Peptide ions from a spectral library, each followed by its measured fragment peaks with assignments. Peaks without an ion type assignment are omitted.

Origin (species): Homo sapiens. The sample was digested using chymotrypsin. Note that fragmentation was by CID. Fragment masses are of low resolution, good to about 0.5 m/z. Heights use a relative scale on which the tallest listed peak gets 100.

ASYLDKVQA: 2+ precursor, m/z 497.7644
200.17[9.6] = y2-H2O
218.11[7.5] = y2
304.15[14.3] = b3-H2O
322.15[9.0] = b3
418.86[44.8] = y7(2+)
435.29[19.8] = b4
436.15[4.6] = b4 isotope
453.37[100.0] = b8(2+) or y8-H2O(2+)
462.28[7.6] = y8(2+)
488.61[45.4] = prec-H2O(2+)
550.26[8.1] = b5
560.29[44.0] = y5
561.31[5.4] = y5 isotope
673.36[29.8] = y6
674.40[4.9] = y6 isotope
678.30[4.6] = b6
777.42[38.2] = b7
778.39[6.4] = b7 isotope
836.49[16.9] = y7
Probability correct: 0.99

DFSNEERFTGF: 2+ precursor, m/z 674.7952
223.14[17.1] = y2
235.15[8.2] = a2
263.13[8.8] = b2
324.20[9.8] = y3
471.23[11.7] = y4
592.52[36.5] = b10(2+)
627.34[11.2] = y5
666.16[100.0] = prec-H2O(2+)
756.37[16.6] = y6
757.40[9.4] = y6 isotope
878.36[17.6] = b7
879.35[12.0] = b7 isotope
885.45[7.0] = y7
999.47[8.2] = y8
1025.43[22.4] = b8
1086.47[14.8] = y9
1126.47[45.4] = b9
1183.53[8.8] = b10
Probability correct: 0.99

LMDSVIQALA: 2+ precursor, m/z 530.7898
203.15[11.7] = y2
274.12[15.4] = y3
402.25[97.8] = y4
403.22[10.9] = y4 isotope
515.27[67.0] = y5
516.25[11.6] = y5 isotope
521.52[70.5] = prec-H2O(2+)
546.23[36.7] = b5
547.20[9.9] = b5 isotope
641.24[14.4] = b6-H2O
659.38[100.0] = b6
660.30[23.9] = b6 isotope
787.39[34.0] = b7
788.42[17.0] = b7 isotope
858.42[93.7] = b8
859.46[29.9] = b8 isotope
971.51[17.1] = b9
Probability correct: 0.99

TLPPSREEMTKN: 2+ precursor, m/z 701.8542
594.92[100.0] = y10(2+)
692.67[8.4] = prec-H2O(2+)
910.51[2.5] = b8
1041.55[2.2] = b9
1091.59[3.6] = y9
1142.61[2.7] = b10
1188.65[7.2] = y10
1189.60[1.6] = y10 isotope
Probability correct: 0.99